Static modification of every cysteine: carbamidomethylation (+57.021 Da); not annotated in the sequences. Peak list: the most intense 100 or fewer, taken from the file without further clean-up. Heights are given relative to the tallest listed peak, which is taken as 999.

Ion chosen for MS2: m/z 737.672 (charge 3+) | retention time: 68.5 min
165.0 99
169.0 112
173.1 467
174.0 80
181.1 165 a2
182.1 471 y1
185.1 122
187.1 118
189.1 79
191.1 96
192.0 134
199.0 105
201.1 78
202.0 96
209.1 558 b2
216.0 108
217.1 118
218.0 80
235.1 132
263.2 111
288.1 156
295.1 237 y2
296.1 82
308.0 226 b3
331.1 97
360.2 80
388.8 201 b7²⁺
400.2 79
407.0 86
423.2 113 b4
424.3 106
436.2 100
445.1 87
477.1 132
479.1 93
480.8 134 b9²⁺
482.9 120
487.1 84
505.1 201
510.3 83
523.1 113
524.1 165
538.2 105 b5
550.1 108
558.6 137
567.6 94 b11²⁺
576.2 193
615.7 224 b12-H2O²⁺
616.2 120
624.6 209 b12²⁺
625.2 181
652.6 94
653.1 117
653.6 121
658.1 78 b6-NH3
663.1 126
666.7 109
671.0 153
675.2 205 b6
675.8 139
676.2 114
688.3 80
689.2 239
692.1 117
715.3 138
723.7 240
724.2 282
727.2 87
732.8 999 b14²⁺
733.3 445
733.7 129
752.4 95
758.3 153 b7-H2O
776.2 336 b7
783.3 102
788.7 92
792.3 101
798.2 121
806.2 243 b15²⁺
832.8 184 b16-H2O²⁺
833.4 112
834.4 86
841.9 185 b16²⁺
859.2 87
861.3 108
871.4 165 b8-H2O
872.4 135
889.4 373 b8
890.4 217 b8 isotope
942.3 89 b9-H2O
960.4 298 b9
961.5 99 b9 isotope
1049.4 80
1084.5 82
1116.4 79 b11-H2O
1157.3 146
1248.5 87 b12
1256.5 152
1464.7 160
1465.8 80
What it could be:
* AHVDDHTLASSNTDFAFSLY [high]
Modified residues: none; Chemical formula: C98H139N25O34; Bonds covered: 15 of 19; Precursor neutral mass: 2209.994 Da; Cleavage: one end was not made by the enzyme; Residues the ladder does not order: A1-H2, T13-D14, F17-S18

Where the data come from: Enzyme used for proteolysis: trypsin. Dissociation method: HCD. Fragment tolerance: 0.5 m/z.